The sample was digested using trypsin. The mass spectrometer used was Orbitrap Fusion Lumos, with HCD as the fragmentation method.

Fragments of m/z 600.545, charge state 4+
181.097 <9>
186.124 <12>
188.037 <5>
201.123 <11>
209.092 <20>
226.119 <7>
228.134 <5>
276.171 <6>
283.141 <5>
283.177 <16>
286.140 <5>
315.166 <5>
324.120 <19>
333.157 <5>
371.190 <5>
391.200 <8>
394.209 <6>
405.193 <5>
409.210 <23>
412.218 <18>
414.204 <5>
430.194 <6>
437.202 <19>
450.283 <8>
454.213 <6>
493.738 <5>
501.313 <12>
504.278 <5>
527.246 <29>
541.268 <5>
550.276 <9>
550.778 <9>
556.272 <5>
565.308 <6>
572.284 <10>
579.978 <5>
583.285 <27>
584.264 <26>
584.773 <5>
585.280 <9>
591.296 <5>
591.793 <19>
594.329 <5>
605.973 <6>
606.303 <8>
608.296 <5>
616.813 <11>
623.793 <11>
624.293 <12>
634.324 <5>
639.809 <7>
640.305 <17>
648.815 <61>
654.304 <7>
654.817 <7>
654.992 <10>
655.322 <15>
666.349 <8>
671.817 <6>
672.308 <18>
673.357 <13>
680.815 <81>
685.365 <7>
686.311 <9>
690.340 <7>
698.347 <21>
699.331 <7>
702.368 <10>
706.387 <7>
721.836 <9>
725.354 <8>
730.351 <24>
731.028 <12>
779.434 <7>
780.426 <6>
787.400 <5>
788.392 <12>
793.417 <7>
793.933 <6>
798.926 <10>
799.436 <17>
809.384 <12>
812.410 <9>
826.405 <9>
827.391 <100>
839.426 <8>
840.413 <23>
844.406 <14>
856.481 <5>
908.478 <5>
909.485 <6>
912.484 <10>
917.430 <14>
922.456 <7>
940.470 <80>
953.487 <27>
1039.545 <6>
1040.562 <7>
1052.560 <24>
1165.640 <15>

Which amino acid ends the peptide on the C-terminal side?
It is lysine (K).

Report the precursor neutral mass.
Applying (m/z − 1.00728) × 4 yields 2398.151 Da.

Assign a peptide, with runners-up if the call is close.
{"[-17.0265]-QPDLFKDIVNM[+15.9949]LM[+15.9949]HHDRFK": "99%"}

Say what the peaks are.
827.391 = b7; 680.815 = y10(2+); 940.470 = b8; 648.815 = y10-64(2+); 584.264 = b5; 730.351 = y11(2+); 409.210 = a4; 698.347 = b12-18(2+); 209.092 = b2; 591.793 = y9-64(2+); 324.120 = b3; 437.202 = b4; 672.308 = y10-17(2+); 655.322 = y15(3+)+i; 844.406 = y13(2+); 731.028 = y17(3+); 809.384 = b7-18; 624.293 = y9(2+)+i; 623.793 = y9(2+); 654.992 = y15(3+); 912.484 = a8; 702.368 = y5; 812.410 = y13-64(2+); 181.097 = a2; 550.778 = y8(2+)+i; 721.836 = y11-17(2+); 550.276 = y8(2+); 839.426 = y6; 450.283 = y3; 391.200 = FKD internal; 606.303 = y14(3+)+i; 922.456 = b8-18; 671.817 = y10-18(2+); 565.308 = y4; 1039.545 = b9; 454.213 = y10(3+); 605.973 = y14(3+); 276.171 = y2-18; 414.204 = b7(2+); 556.272 = a5; 504.278 = DLFK internal; 493.738 = y7(2+); 405.193 = b7-18(2+); 541.268 = y8-18(2+)